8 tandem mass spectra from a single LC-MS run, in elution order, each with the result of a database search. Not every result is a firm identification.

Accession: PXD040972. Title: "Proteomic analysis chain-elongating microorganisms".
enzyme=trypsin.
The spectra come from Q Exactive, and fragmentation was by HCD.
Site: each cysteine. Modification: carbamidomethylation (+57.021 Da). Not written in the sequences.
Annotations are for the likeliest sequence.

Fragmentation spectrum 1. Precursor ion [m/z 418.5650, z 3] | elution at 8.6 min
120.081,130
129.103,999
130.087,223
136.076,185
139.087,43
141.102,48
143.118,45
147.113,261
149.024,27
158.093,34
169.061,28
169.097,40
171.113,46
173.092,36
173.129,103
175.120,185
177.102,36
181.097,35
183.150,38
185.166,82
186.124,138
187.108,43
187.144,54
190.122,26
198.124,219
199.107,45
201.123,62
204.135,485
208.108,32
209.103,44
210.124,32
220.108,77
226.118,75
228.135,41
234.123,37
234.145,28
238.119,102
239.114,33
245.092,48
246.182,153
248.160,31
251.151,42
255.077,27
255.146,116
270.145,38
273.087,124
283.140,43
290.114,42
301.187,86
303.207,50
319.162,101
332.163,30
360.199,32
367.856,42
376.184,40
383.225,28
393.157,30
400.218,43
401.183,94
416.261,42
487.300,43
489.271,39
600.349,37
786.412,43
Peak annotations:
- 129.103: y1-H2O
- 130.087: y1-NH3
- 147.113: y1
- 186.124: y2-H2O
- 187.108: y2-NH3
- 204.135: y2
- 319.162: y3
- 376.184: y4
- 489.271: y5
Proposed peptides:
- KVLHTGEIGDGK	likely

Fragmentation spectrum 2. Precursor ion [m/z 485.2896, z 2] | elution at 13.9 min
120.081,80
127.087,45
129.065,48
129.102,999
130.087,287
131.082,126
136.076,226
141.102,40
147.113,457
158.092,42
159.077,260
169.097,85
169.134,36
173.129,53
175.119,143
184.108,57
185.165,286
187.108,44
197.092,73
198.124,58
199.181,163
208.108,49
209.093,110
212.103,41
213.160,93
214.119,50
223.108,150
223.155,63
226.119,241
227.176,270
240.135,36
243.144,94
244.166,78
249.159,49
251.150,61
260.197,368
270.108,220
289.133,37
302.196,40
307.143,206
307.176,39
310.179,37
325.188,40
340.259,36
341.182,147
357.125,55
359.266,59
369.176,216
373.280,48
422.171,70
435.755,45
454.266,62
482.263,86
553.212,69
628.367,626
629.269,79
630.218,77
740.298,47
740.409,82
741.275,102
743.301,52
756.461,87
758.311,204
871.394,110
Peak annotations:
- 129.102: y1-H2O
- 130.087: y1-NH3
- 147.113: y1
- 197.092: b2-NH3
- 214.119: b2
- 240.135: b5-NH3²⁺
- 260.197: y2
- 270.108: PGD internal
- 325.188: b3-NH3
- 359.266: y3
- 369.176: PGDV internal
- 435.755: y8²⁺
- 482.263: PGDVL internal
- 628.367: y6
- 756.461: y7
Proposed peptides:
- VNKPGDVLK	probable

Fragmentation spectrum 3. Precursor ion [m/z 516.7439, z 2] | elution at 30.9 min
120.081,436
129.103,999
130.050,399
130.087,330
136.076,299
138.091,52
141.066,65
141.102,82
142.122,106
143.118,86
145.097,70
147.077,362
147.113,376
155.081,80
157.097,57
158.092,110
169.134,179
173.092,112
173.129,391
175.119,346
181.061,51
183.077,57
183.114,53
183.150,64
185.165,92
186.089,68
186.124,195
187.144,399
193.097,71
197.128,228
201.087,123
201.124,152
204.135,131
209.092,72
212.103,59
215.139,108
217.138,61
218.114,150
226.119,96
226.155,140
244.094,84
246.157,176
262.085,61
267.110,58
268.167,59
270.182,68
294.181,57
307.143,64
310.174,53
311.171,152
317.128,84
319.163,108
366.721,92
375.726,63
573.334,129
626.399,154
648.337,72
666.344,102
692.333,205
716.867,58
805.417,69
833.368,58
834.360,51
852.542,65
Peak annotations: none made
Proposed peptides: unassigned

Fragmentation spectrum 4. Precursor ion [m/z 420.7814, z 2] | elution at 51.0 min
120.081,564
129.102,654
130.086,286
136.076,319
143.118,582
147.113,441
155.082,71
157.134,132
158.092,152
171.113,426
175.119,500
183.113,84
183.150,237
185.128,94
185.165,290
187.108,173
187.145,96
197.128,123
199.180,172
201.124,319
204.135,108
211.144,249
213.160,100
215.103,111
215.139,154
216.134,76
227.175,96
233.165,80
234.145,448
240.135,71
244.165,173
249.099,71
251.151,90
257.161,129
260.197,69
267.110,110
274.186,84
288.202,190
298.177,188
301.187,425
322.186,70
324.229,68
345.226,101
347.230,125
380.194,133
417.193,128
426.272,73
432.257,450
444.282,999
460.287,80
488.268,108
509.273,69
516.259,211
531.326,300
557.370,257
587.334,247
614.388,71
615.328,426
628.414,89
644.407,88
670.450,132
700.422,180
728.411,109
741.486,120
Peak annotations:
- 129.102: y1-H2O
- 130.086: y1-NH3
- 143.118: a2
- 147.113: y1
- 171.113: b2
- 216.134: y2-H2O
- 234.145: y2
- 298.177: PLS internal
- 324.229: ILP internal
- 347.230: y3
- 426.272: y4-H2O
- 444.282: y4
- 557.370: y5
- 670.450: y6
- 741.486: y7
Proposed peptides:
- VAILPLSK	confident

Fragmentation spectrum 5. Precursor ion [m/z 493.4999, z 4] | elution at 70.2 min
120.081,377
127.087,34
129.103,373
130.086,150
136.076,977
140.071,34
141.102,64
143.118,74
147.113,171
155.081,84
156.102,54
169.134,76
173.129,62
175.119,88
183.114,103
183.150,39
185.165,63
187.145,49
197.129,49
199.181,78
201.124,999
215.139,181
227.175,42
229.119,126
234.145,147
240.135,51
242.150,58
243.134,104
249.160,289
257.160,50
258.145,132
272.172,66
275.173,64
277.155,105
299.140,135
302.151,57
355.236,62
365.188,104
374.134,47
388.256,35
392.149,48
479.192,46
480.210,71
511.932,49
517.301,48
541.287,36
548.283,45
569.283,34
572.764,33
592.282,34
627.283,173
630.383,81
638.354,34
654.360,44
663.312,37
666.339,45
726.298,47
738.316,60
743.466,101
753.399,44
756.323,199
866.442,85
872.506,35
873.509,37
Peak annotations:
- 120.081: imm. F
- 129.103: y1-H2O
- 130.086: y1-NH3
- 136.076: imm. Y
- 147.113: y1
- 249.160: a2
- 257.160: y2-H2O
- 258.145: y2-NH3
- 275.173: y2
- 277.155: b2
- 302.151: PGF internal
- 388.256: y3
- 479.192: PDHE internal
- 517.301: y4
- 654.360: y5
- 666.339: PGFLNH internal
- 866.442: y7
Proposed peptides:
- IYYPGFLNHPDHEIQK	probable

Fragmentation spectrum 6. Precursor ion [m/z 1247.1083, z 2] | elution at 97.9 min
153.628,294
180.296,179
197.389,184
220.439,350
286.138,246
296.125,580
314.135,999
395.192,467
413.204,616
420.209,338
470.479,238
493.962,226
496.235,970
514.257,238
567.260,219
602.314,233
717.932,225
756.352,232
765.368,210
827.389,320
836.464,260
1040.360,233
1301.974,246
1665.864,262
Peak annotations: none made
Proposed peptides: unidentified

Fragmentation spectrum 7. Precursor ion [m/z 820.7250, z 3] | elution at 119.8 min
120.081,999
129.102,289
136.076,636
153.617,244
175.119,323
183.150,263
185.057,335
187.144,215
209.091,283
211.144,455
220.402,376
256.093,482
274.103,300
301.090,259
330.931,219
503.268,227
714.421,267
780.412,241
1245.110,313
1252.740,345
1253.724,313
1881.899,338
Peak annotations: none made
Proposed peptides: no confident match

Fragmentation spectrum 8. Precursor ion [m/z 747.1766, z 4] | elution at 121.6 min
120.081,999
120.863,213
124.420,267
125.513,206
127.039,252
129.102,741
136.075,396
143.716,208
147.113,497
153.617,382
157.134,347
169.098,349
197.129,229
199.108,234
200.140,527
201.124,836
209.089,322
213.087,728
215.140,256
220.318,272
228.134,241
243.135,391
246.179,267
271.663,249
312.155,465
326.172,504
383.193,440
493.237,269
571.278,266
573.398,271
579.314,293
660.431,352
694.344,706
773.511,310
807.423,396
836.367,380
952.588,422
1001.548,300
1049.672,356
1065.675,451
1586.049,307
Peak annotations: none made
Proposed peptides: unknown